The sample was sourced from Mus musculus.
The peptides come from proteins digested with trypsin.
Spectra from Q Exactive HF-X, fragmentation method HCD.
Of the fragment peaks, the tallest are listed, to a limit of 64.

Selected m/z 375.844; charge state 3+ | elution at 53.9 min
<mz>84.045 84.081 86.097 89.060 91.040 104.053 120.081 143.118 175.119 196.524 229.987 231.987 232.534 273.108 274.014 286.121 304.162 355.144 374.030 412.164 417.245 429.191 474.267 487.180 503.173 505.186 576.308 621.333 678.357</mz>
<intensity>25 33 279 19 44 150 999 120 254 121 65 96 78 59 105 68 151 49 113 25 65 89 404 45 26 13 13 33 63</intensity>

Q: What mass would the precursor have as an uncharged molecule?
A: Mass (neutral) 1124.510 Da, computed as (m/z − 1.00728) × 3.

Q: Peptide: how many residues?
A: It contains 11 residues.

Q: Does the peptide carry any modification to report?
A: None.

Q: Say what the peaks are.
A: 120.081: imm(F); 474.267: y4; 86.097: imm(L/I); 175.119: y1; 304.162: y2; 104.053: imm(M); 417.245: y3; 678.357: y6; 487.180: b6-H2O; 621.333: y5; 84.045: imm(E-H2O); 505.186: b6

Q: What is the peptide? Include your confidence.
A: MGAGMGFGLER
Est. probability: 99%

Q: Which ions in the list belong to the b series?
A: b6.